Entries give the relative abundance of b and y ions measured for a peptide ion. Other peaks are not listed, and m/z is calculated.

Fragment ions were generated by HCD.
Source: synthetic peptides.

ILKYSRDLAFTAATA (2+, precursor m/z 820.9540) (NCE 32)
> 191.103/999 (y2)
> 227.175/411 (b2)
> 262.140/141 (y3)
> 495.293/106 (b8++)
> 530.811/235 (b9++)
> 604.345/388 (b10++)
> 654.869/599 (b11++)
> 690.388/552 (b12++)
> 725.906/341 (b13++)
> 876.494/282 (b7)
> 989.578/106 (b8)
> 1060.615/670 (b9)
> 1123.574/165 (y11)
> 1207.683/611 (b10)
> 1286.638/282 (y12)
> 1308.731/223 (b11)
> 1379.768/376 (b12)
> 1414.733/176 (y13)
> 1450.805/376 (b13)

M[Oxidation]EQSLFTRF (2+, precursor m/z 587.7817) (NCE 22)
> 166.086/50 (y1)
> 277.085/559 (b2)
> 322.187/170 (y2)
> 405.144/500 (b3)
> 423.235/430 (y3)
> 449.743/70 (y7++)
> 492.176/160 (b4)
> 505.242/699 (b8++)
> 570.303/959 (y4)
> 605.260/190 (b5)
> 683.388/340 (y5)
> 752.328/120 (b6)
> 770.420/999 (y6)
> 853.376/60 (b7)
> 898.478/869 (y7)
> 1009.477/40 (b8)
> 1027.521/130 (y8)

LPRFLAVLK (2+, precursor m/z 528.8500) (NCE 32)
> 147.113/529 (y1)
> 260.197/410 (y2)
> 349.721/60 (b6++)
> 359.265/40 (y3)
> 367.245/20 (b3)
> 399.255/40 (b7++)
> 430.302/20 (y4)
> 472.308/80 (y8++)
> 514.314/20 (b4)
> 627.398/50 (b5)
> 690.455/20 (y6)
> 698.435/440 (b6)
> 797.503/999 (b7)
> 910.587/460 (b8)
> 943.609/20 (y8)

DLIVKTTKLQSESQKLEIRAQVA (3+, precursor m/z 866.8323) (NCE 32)
> 229.118/924 (b2)
> 342.202/999 (b3)
> 441.271/150 (b4)
> 514.317/75 (y9++)
> 544.320/175 (y5)
> 621.862/100 (y11++)
> 657.404/275 (y6)
> 670.413/75 (b6)
> 729.899/125 (y13++)
> 786.447/475 (y7)
> 793.928/75 (y14++)
> 850.483/350 (b15++)
> 899.531/649 (y8)
> 914.518/175 (y16++)
> 965.042/225 (y17++)
> 971.546/75 (b17++)
> 1015.566/524 (y18++)
> 1027.626/225 (y9)
> 1079.613/674 (y19++)
> 1129.147/400 (y20++)
> 1155.684/100 (y10)
> 1185.689/125 (y21++)
> 1242.716/150 (y11)

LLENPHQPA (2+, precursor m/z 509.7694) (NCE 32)
> 187.108/657 (y2)
> 227.175/999 (b2)
> 315.166/128 (y3)
> 356.218/100 (b3)
> 396.685/14 (y7++)
> 416.719/29 (b7++)
> 452.225/400 (y4)
> 453.227/128 (y8++)
> 470.261/43 (b4)
> 549.278/771 (y5)
> 663.321/185 (y6)
> 704.373/100 (b6)
> 792.363/856 (y7)
> 832.431/157 (b7)
> 905.448/371 (y8)

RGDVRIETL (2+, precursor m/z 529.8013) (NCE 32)
> 132.102/100 (y1)
> 214.130/20 (b2)
> 233.150/170 (y2)
> 292.667/200 (b5++)
> 329.157/869 (b3)
> 349.209/50 (b6++)
> 413.730/390 (b7++)
> 428.225/60 (b4)
> 464.254/110 (b8++)
> 631.377/30 (y5)
> 730.446/999 (y6)
> 845.473/50 (y7)
> 902.494/180 (y8)

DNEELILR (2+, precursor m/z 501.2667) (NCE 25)
> 175.119/240 (y1)
> 230.077/609 (b2)
> 257.689/10 (y4++)
> 288.203/589 (y2)
> 359.120/220 (b3)
> 386.732/20 (y6++)
> 401.287/759 (y3)
> 443.753/40 (y7++)
> 488.162/140 (b4)
> 514.371/999 (y4)
> 601.246/80 (b5)
> 643.414/699 (y5)
> 714.330/30 (b6)
> 772.456/629 (y6)

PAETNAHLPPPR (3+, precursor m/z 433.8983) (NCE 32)
> 169.097/60 (b2)
> 175.119/60 (y1)
> 233.642/100 (y4++)
> 272.172/70 (y2)
> 298.140/40 (b3)
> 358.714/30 (y6++)
> 361.167/220 (b7++)
> 369.224/150 (y3)
> 399.187/20 (b4)
> 417.709/20 (b8++)
> 466.277/999 (y4)
> 501.778/30 (y9++)
> 513.230/30 (b5)
> 566.299/30 (y10++)
> 579.361/160 (y5)
> 584.267/150 (b6)
> 601.817/60 (y11++)
> 716.420/70 (y6)
> 721.326/80 (b7)
> 787.457/20 (y7)

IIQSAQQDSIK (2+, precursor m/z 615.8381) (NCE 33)
> 147.113/330 (y1)
> 227.175/230 (b2)
> 260.197/90 (y2)
> 347.229/140 (y3)
> 355.234/60 (b3)
> 462.256/170 (y4)
> 590.314/240 (y5)
> 718.373/180 (y6)
> 789.410/300 (y7)
> 876.442/999 (y8)
> 971.479/60 (b9)
> 1004.501/649 (y9)
> 1117.585/80 (y10)

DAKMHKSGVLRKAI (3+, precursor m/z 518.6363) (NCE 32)
> 132.102/132 (y1)
> 187.071/162 (b2)
> 300.713/59 (y5++)
> 315.166/59 (b3)
> 356.184/676 (b6++)
> 399.700/220 (b7++)
> 422.274/235 (y8++)
> 446.207/118 (b4)
> 477.745/147 (b9++)
> 486.322/441 (y9++)
> 487.335/88 (y4)
> 554.851/588 (y10++)
> 583.266/235 (b5)
> 600.419/206 (y5)
> 620.371/999 (y11++)
> 676.385/118 (b12++)
> 684.419/617 (y12++)
> 711.361/88 (b6)
> 711.904/118 (b13++)
> 719.937/88 (y13++)
> 756.509/338 (y7)
> 843.541/823 (y8)
> 971.636/88 (y9)

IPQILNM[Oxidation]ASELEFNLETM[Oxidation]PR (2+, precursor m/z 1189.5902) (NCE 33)
> 175.119/140 (y1)
> 211.144/70 (b2)
> 272.172/140 (y2)
> 339.203/999 (b3)
> 452.287/609 (b4)
> 520.255/70 (y4)
> 565.371/160 (b5)
> 649.297/160 (y5)
> 679.414/70 (b6)
> 762.381/50 (y6)
> 826.449/50 (b7)
> 876.424/120 (y7)
> 897.486/60 (b8)
> 1023.493/200 (y8)
> 1133.048/140 (y19++)
> 1152.535/150 (y9)
> 1265.620/180 (y10)
> 1481.694/160 (y12)
> 1552.731/140 (y13)

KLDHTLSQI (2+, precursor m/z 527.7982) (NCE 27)
> 132.102/260 (y1)
> 242.186/40 (b2)
> 260.160/170 (y2)
> 298.164/40 (b5++)
> 347.193/180 (y3)
> 354.706/100 (b6++)
> 357.213/70 (b3)
> 398.222/240 (b7++)
> 460.277/40 (y4)
> 462.251/999 (b8++)
> 494.272/230 (b4)
> 561.324/40 (y5)
> 595.320/190 (b5)
> 698.383/50 (y6)
> 708.404/609 (b6)
> 795.436/440 (b7)
> 813.410/110 (y7)
> 923.495/410 (b8)
> 926.494/80 (y8)

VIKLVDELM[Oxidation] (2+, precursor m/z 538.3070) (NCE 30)
> 166.053/999 (y1)
> 213.160/120 (b2)
> 279.137/310 (y2)
> 341.255/100 (b3)
> 399.242/20 (b7++)
> 454.339/140 (b4)
> 523.207/90 (y4)
> 553.407/120 (b5)
> 622.275/20 (y5)
> 668.434/40 (b6)
> 735.359/30 (y6)
> 797.477/160 (b7)
> 863.454/370 (y7)
> 910.561/110 (b8)
> 976.538/50 (y8)